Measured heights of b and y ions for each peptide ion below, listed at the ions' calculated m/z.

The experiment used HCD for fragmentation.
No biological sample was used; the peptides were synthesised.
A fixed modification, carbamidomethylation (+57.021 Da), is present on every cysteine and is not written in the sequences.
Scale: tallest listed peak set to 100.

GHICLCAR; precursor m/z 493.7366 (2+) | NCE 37
195.088: I = 100 "b2"
792.385: I = 52 "y6"
679.301: I = 51 "y5"
175.119: I = 13 "y1"
308.172: I = 9 "b3"
519.271: I = 9 "y4"
406.187: I = 5 "y3"
465.226: I = 4 "y7^2"
246.156: I = 3 "y2"
468.202: I = 2 "b4"

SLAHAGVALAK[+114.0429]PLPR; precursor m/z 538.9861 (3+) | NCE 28
482.309: I = 100 "y4"
707.383: I = 25 "b8"
820.468: I = 18 "b9"
891.505: I = 17 "b10"
795.484: I = 13 "y6"
241.658: I = 12 "y4^2"
362.727: I = 11 "y5^2"
724.446: I = 11 "y5"
567.325: I = 10 "b11^2"
636.346: I = 10 "b7"
398.245: I = 8 "y6^2"
272.172: I = 7 "y2"
454.787: I = 4 "y7^2"
480.257: I = 4 "b5"
672.393: I = 4 "b13^2"
707.917: I = 4 "y13^2"
1133.643: I = 4 "b11"
201.123: I = 3 "b2"
354.195: I = 2 "b8^2"
385.256: I = 2 "y3"
409.219: I = 2 "b4"
410.737: I = 2 "b9^2"
537.278: I = 2 "b6"
175.119: I = 1 "y1"
979.605: I = 1 "y8"

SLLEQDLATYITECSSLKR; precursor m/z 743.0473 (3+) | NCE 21
957.467: I = 100 "y16^2"
1014.009: I = 89 "y17^2"
892.946: I = 70 "y15^2"
201.123: I = 56 "b2"
828.917: I = 31 "y14^2"
314.207: I = 25 "b3"
714.861: I = 22 "y12^2"
771.403: I = 14 "y13^2"
443.250: I = 12 "b4"
679.343: I = 6 "y11^2"
571.309: I = 5 "b5"
175.119: I = 4 "y1"
686.336: I = 4 "b6"
628.819: I = 2 "y10^2"
980.483: I = 2 "y8"
490.745: I = 1 "y8^2"
750.393: I = 1 "y6"
799.420: I = 1 "b7"

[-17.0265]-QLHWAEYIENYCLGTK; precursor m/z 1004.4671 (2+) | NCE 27
362.182: I = 100 "b3"
548.262: I = 59 "b4"
619.299: I = 50 "b5"
748.341: I = 49 "b6"
984.445: I = 35 "y8"
1460.673: I = 34 "y12"
911.405: I = 32 "b7"
1260.593: I = 29 "y10"
1389.635: I = 29 "y11"
1097.530: I = 27 "y9"
305.182: I = 23 "y3"
578.297: I = 18 "y5"
855.403: I = 18 "y7"
549.268: I = 17 "y9^2"
892.409: I = 17 "y14^2"
1024.489: I = 17 "b8"
1646.752: I = 14 "y13"
418.266: I = 13 "y4"
741.360: I = 10 "y6"
1153.531: I = 10 "b9"
147.113: I = 6 "y1"
248.160: I = 6 "y2"
1267.574: I = 6 "b10"
1430.638: I = 5 "b11"
715.822: I = 3 "b11^2"
1590.668: I = 2 "b12"
1703.752: I = 2 "b13"
823.880: I = 1 "y13^2"

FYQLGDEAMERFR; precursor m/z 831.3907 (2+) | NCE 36
469.729: I = 100 "y7^2"
311.139: I = 49 "b2"
439.198: I = 41 "b3"
175.119: I = 32 "y1"
757.856: I = 32 "y12^2"
938.451: I = 26 "y7"
322.187: I = 25 "y2"
1110.500: I = 24 "y9"
676.325: I = 23 "y11^2"
405.208: I = 19 "y6^2"
478.288: I = 17 "y3"
809.409: I = 17 "y6"
1223.584: I = 16 "y10"
612.296: I = 14 "y10^2"
555.753: I = 9 "y9^2"
527.243: I = 4 "y8^2"
1053.478: I = 4 "y8"
724.330: I = 3 "b6"
1340.594: I = 3 "b11"

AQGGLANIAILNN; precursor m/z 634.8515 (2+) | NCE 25
247.104: I = 100 "y2"
133.061: I = 92 "y1"
909.515: I = 91 "b10"
360.188: I = 75 "y3"
796.431: I = 64 "b9"
725.394: I = 27 "b8"
200.103: I = 23 "b2"
544.309: I = 22 "y5"
473.272: I = 20 "y4"
498.267: I = 17 "b6"
427.230: I = 12 "b5"
612.310: I = 12 "b7"
657.393: I = 7 "y6"
257.124: I = 4 "b3"
771.436: I = 4 "y7"
842.473: I = 4 "y8"
1069.600: I = 3 "y11"
314.146: I = 2 "b4"

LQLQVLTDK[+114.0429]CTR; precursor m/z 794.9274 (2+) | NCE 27
1007.494: I = 100 "y7"
242.150: I = 84 "b2"
894.410: I = 62 "y6"
1106.562: I = 58 "y8"
1347.705: I = 47 "y10"
1234.621: I = 42 "y9"
674.356: I = 28 "y10^2"
355.234: I = 23 "b3"
793.362: I = 22 "y5"
582.361: I = 19 "b5"
483.293: I = 16 "b4"
678.335: I = 13 "y4"
436.197: I = 8 "y3"
738.385: I = 8 "y11^2"
617.814: I = 6 "y9^2"
695.445: I = 6 "b6"
175.119: I = 3 "y1"
276.167: I = 3 "y2"

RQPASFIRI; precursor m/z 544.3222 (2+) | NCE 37
687.357: I = 100 "b6"
803.477: I = 96 "y7"
540.289: I = 47 "b5"
800.441: I = 43 "b7"
478.775: I = 38 "b8^2"
285.167: I = 36 "b2"
931.536: I = 29 "y8"
288.203: I = 16 "y2"
132.102: I = 14 "y1"
453.257: I = 12 "b4"
706.425: I = 12 "y6"
635.388: I = 11 "y5"
400.724: I = 8 "b7^2"
548.355: I = 6 "y4"
270.648: I = 4 "b5^2"
401.287: I = 4 "y3"
402.242: I = 4 "y7^2"
344.182: I = 3 "b6^2"

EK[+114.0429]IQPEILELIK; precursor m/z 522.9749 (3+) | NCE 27
728.492: I = 100 "y6"
477.797: I = 98 "y8^2"
615.408: I = 77 "y5"
954.587: I = 56 "y8"
613.330: I = 44 "b4"
502.324: I = 24 "y4"
485.272: I = 16 "b3"
857.534: I = 15 "y7"
355.695: I = 11 "b5^2"
372.188: I = 10 "b2"
420.217: I = 10 "b6^2"
147.113: I = 9 "y1"
364.749: I = 9 "y6^2"
307.169: I = 8 "b4^2"
260.197: I = 7 "y2"
373.281: I = 7 "y3"
952.510: I = 7 "b7"
308.207: I = 6 "y5^2"
476.759: I = 5 "b7^2"
597.822: I = 2 "b9^2"